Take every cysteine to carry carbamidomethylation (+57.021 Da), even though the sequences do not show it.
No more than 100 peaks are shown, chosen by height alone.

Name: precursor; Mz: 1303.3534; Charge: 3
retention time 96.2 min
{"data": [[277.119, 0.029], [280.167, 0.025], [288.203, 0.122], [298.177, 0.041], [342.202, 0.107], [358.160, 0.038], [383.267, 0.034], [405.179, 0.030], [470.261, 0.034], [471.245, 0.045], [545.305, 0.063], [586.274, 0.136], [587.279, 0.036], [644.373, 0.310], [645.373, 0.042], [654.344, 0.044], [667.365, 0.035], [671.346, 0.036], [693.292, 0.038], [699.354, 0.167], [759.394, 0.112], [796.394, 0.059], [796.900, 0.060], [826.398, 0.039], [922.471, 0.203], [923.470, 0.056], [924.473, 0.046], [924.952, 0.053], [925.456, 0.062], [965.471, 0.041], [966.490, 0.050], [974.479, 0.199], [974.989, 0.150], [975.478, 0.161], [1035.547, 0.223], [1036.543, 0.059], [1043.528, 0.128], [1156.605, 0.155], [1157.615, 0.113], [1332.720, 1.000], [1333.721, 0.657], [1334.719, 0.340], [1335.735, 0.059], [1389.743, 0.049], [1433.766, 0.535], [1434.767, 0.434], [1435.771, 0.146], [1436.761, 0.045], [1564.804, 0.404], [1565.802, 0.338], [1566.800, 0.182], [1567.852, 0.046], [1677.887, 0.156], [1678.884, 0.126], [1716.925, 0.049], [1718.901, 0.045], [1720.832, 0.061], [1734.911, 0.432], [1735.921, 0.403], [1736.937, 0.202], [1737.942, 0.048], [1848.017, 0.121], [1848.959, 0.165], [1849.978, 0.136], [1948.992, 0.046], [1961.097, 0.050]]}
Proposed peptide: DLIEDLKSELSSNFEQVILGLMTPTVLYDVQELR
Assignment confidence: almost certain, 99%
Calculated mass: 3907.0176 Da
Precursor error: +5.3 ppm
Share of listed intensity explained: 89%
Neutral mass: 3907.038 Da
Marked peaks:
mz,ion
1332.720,y11
1333.721,y11 M+1
1433.766,y12
1434.767,y12 M+1
1734.911,y15
1564.804,y13
1735.921,y15 M+1
1334.719,y11 M+2
1565.802,y13 M+1
644.373,y5
1035.547,y8
922.471,y7
1736.937,y15 M+2
974.479,b17²⁺
1566.800,y13 M+2
699.354,b6
1677.887,y14
1156.605,b10
974.989,b17²⁺ M+1
1435.771,y12 M+2
586.274,b5
1043.528,b9
1678.884,y14 M+1
288.203,y2
1848.017,y16
1157.615,b10 M+1
759.394,y6
342.202,b3
545.305,y4
925.456,b16²⁺ M+1
1720.832,b15
796.900,b14²⁺ M+1
796.394,b14²⁺
1036.543,y8 M+1
923.470,y7 M+1
924.952,b16²⁺
1961.097,y17
1737.942,y15 M+3
924.473,y7 M+2
471.245,b4
645.373,y5 M+1
298.177,PTV internal
965.471,b17-H2O²⁺
358.160,IED internal
587.279,b5 M+1
383.267,VILG internal
470.261,EQVI internal
405.179,FEQ internal
277.119,FE internal
280.167,PTV-H2O internal

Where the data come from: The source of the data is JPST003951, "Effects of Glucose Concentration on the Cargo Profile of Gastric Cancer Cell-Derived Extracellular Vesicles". The sample derives from Mus musculus. The proteins had been digested by trypsin. The measurements were made on Q Exactive.